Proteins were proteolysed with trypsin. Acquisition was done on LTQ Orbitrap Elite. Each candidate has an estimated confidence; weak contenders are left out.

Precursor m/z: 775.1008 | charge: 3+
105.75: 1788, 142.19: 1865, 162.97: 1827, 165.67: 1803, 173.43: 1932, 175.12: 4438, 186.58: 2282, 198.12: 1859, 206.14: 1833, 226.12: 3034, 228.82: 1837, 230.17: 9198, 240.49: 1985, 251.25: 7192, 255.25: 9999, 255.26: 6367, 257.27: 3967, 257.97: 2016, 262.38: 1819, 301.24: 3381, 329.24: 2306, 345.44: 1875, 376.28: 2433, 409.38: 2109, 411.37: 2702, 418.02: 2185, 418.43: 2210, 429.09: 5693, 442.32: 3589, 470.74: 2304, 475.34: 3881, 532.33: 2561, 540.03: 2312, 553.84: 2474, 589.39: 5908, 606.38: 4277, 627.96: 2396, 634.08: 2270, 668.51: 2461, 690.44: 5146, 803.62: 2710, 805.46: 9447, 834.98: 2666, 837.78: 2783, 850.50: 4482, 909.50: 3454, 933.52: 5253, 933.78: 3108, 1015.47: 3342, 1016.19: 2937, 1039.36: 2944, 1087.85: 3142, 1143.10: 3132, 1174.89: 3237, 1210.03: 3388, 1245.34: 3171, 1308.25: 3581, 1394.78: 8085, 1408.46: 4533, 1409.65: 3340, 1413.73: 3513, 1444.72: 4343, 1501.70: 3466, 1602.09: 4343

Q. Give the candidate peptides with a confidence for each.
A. [+229.1629]-VLFTDQEVPQSPFMVK[+229.1629], probability 0.99

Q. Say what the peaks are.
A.
y1	376.28
y2	475.34
y3	606.38
y5	850.50
b1	329.24
b2	442.32
b3	589.39
b4	690.44
b5	805.46
b6	933.52
a1	301.24
whole tag	230.17